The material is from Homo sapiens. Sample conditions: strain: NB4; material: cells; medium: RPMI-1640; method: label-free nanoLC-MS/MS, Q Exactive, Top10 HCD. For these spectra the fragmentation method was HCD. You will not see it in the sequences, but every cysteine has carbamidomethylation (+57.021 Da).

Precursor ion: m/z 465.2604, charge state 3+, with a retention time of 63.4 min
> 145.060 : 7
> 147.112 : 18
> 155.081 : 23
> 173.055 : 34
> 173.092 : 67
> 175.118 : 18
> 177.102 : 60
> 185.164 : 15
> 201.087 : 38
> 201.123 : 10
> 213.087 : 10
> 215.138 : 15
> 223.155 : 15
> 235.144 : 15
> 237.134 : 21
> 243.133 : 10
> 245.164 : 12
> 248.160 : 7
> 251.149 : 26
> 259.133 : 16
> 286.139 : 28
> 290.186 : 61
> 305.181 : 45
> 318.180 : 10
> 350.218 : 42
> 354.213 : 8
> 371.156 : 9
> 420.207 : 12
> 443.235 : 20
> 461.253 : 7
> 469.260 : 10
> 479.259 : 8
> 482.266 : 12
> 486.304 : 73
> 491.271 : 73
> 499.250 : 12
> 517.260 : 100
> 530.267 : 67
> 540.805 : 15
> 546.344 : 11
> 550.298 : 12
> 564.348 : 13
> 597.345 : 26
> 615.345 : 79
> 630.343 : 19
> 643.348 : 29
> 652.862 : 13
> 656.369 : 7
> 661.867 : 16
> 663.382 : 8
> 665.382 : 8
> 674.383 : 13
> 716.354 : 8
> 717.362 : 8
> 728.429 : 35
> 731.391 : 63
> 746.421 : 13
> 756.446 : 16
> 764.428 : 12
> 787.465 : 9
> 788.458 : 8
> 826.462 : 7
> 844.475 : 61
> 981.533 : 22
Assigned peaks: y1 +K = 147.11, y2 +T = 248.16, y3 +G = 305.18, y4 +D = 420.21, y5 +P = 517.26, y5++ = 259.13, y6 +L = 630.34, y7 +T = 731.39, y8 +L = 844.48, y9 +H = 981.53, y9++ = 491.27, y10++ +V = 540.81, y11++ +I = 597.35, y12++ +E = 661.87, b2 +AE = 201.09, b5 +IVH = 550.30, b6 +L = 663.38, b7 +T = 764.43, y5-H2O = 499.25, y8-H2O = 826.46, y9-H2O++ = 482.27, y12-H2O++ = 652.86, b7-H2O = 746.42, a2 = 173.09, internal DG-CO = 145.06, internal DG = 173.06, internal PD = 213.09, internal LT = 215.14, internal HL-CO = 223.16, internal VH = 237.13, internal EI = 243.13, internal HL = 251.15, internal IVH = 350.22, internal PDGT = 371.16, internal EIVH = 479.26
Candidate: AEIVHLTLPDGTK
Probability: 99%
Elemental formula: C62H104N16O20
Calculated mass: 1392.7613 Da
Matched intensity: 56%
Bond coverage: 12 of 12
From protein: V-type proton ATPase subunit B, brain isoform (ATP6V1B2, P21281)
Protein positions: 69-81
Neutral mass: 1392.759 Da
Residues whose order the peaks leave open: none